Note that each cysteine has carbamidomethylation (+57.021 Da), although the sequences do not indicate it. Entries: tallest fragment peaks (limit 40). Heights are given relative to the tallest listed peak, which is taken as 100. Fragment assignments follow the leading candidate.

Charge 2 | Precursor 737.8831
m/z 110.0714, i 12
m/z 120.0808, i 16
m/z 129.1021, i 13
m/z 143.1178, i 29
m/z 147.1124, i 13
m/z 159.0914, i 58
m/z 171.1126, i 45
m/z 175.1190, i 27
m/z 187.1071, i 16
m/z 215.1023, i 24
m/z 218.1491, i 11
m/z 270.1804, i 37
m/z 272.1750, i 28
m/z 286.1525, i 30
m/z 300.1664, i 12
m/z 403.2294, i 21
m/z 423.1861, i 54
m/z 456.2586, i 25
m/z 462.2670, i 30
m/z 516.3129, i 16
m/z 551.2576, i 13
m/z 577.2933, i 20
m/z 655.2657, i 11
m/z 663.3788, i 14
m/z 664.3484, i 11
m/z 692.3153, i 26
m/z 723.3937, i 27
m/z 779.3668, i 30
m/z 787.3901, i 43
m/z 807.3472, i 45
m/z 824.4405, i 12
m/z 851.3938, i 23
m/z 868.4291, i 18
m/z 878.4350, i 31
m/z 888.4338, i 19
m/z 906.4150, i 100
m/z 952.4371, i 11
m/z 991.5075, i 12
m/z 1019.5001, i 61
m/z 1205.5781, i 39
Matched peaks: 175.1190 y1 | 462.2670 y4 | 577.2933 y5 | 692.3153 y6 | 807.3472 y7 | 906.4150 y8 | 1019.5001 y9 | 1205.5781 y10 | 171.1126 b2 | 270.1804 b3 | 456.2586 b4 | 143.1178 a2 | 187.1071 VD-CO internal | 215.1023 VD internal | 286.1525 VW internal | 159.0914 imm W
ID: GIVWIVDDDSSIR
Confidence: 99%
Chemical formula: C65H103N17O22
Calculated mass: 1473.7464 Da
Mass error: +3.6 ppm
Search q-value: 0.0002
Measured neutral mass: 1473.752 Da

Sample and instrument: Cleavage enzyme: trypsin. Recorded with HCD fragmentation (instrument: Q Exactive).